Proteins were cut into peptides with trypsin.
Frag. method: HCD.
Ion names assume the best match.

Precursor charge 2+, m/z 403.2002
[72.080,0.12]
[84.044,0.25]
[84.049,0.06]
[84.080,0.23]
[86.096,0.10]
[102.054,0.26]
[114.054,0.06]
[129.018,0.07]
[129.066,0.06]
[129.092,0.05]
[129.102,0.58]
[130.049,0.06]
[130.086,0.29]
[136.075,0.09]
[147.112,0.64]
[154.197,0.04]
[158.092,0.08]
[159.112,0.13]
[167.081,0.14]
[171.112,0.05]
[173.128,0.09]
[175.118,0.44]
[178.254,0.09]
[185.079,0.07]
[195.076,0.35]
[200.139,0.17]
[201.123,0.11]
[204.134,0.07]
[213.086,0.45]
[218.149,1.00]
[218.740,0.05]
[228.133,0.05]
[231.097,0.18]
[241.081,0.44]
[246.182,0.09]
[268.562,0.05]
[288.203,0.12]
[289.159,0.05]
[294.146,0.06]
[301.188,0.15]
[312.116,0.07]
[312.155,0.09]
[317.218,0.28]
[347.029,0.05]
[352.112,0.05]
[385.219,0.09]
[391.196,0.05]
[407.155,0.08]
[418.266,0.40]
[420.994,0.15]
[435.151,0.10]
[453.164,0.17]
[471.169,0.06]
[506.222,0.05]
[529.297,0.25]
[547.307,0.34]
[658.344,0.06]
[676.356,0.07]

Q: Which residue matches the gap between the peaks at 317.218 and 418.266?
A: The interval measures 101.048 and matches threonine (T), residue mass 101.048.

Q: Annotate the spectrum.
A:
* 147.112 = y1
* 218.149 = y2
* 317.218 = y3
* 418.266 = y4
* 547.307 = y5
* 676.356 = y6
* 129.102 = y1-H2O
* 130.086 = y1-NH3
* 200.139 = y2-H2O
* 201.123 = y2-NH3
* 529.297 = y5-H2O
* 658.344 = y6-H2O
* 241.081 = b2-H2O
* 471.169 = b4-H2O
* 102.054 = a1
* 231.097 = a2
* 171.112 = int. VA
* 72.080 = imm V
* 84.044 = imm E-H2O
* 84.080 = imm K-NH3

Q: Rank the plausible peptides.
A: EEETVAK [0.99]